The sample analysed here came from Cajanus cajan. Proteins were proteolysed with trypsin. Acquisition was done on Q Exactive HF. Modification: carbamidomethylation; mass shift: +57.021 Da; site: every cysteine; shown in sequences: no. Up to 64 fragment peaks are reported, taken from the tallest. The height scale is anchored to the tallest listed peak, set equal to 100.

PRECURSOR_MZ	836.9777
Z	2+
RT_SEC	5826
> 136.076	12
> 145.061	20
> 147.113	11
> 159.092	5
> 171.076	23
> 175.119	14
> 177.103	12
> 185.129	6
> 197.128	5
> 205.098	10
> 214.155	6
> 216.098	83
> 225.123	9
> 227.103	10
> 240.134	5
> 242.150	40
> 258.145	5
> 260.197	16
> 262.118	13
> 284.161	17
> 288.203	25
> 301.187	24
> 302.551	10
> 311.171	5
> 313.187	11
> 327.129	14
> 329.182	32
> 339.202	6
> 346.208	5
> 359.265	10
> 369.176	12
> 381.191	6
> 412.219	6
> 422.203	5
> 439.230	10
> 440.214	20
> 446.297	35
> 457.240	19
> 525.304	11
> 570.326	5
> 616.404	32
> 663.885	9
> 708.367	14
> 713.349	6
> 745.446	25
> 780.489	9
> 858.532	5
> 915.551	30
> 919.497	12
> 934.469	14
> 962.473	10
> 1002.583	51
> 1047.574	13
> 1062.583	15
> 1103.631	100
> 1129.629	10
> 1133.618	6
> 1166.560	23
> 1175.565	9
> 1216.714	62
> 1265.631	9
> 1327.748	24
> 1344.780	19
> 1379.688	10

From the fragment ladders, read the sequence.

For precursor m/z 836.9777 and charge 2+: neutral mass 1671.941 Da.

y ladder, starting at 19.018 for water plus a proton, read from the C-terminus:
y1 147.113: +128.095 = K
y2 260.197: +113.084 = L/I
y3 359.265: +99.068 = V
y4 446.297: +87.032 = S
y6 616.404: +170.107 = possibly A + V, or G + L/I
y7 745.446: +129.042 = E
y8 858.532: +113.086 = L/I
y9 915.551: +57.019 = G
y10 1002.583: +87.032 = S
y11 1103.631: +101.048 = T
y12 1216.714: +113.083 = L/I
y13 1344.780: +128.066 = Q
Step from the final y ion to the whole peptide (MH+): 328.17 = residues left unassigned

The b ions, taken from the N-terminus, build up from a proton (1.007):
b2 145.061: +144.054 = possibly G + S
b3 216.098: +71.037 = A
b4 329.182: +113.084 = L/I
b5 457.240: +128.058 = Q
b6 570.326: +113.086 = L/I

Combined: [144.054]ALQLTSGLE[170.107]SVLK. These steps give only the mass of each gap. L is written for L/I.

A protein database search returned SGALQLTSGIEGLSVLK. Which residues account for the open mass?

SG accounts for the 144.054 gap (calc. 144.053).
GL accounts for the 170.107 gap (calc. 170.106).
Total: 1671.941 Da calculated, 1671.941 Da from the precursor.

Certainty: high, 99%
Labelled peaks:
m/z 147.113: y1
m/z 260.197: y2
m/z 359.265: y3
m/z 446.297: y4
m/z 616.404: y6
m/z 745.446: y7
m/z 858.532: y8
m/z 915.551: y9
m/z 1002.583: y10
m/z 1103.631: y11
m/z 1216.714: y12
m/z 1344.780: y13
m/z 145.061: b2
m/z 216.098: b3
m/z 329.182: b4
m/z 457.240: b5
m/z 570.326: b6
m/z 1327.748: y13-NH3
m/z 663.885: y13-H2O^2+
m/z 311.171: b4-H2O
m/z 439.230: b5-H2O
m/z 440.214: b5-NH3
m/z 301.187: a4
m/z 185.129: AL internal
m/z 214.155: LQ-CO internal
m/z 240.134: SGI-H2O internal
m/z 242.150: LQ internal
m/z 258.145: SGI internal
m/z 313.187: ALQ internal
Another precursor seems to contribute: GFGFVTMSTLEEVEK (2+), giving b2 205.098, b3 262.118, y8 934.469, y10 1166.560, y11 1265.631